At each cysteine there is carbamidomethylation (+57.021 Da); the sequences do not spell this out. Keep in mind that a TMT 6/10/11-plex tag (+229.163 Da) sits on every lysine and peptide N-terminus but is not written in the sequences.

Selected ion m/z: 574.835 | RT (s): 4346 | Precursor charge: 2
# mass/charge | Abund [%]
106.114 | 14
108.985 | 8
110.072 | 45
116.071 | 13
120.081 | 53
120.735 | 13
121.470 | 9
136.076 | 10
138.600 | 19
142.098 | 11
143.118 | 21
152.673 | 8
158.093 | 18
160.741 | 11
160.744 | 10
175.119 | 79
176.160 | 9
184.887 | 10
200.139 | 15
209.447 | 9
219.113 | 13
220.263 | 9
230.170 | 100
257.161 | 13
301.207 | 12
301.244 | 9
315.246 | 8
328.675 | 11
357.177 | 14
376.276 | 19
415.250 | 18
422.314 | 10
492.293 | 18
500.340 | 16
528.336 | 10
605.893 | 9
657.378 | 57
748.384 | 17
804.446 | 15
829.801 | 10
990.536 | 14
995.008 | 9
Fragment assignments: y1 +R at 175.119; y4 +FAV at 492.293; b1 +A at 301.207; b2 +N at 415.250; b3 +L at 528.336; b4 +E at 657.378; b5 +F at 804.446; y1-NH3 at 158.093; y2-NH3 at 257.161; a3 at 500.340; internal NLE at 357.177; F immonium at 120.081; cleaved tag at 230.170
Interpretation: ANLEFAVR (prob. 0.98)
PTMs: only the fixed ones
Theoretical neutral mass: 1147.6552 Da
Matched intensity: 53%
Backbone bonds with an ion: 6 of 7
Protein match: Asparagine synthetase [glutamine-hydrolyzing] (AsnS, Q7KTW9)
Organism: Drosophila melanogaster
Precursor neutral mass: 1147.655 Da

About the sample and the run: Sample species: Drosophila melanogaster. Conditions of this sample: material: whole embryos; time: 3-5 h after egg laying (post-MZT); extract: iPOND streptavidin pull-down of EdU-labelled nascent chromatin; multiplexed conditions: EdU pulse and thymidine chase replicates. Digested with trypsin. Precursor fragmentation: HCD.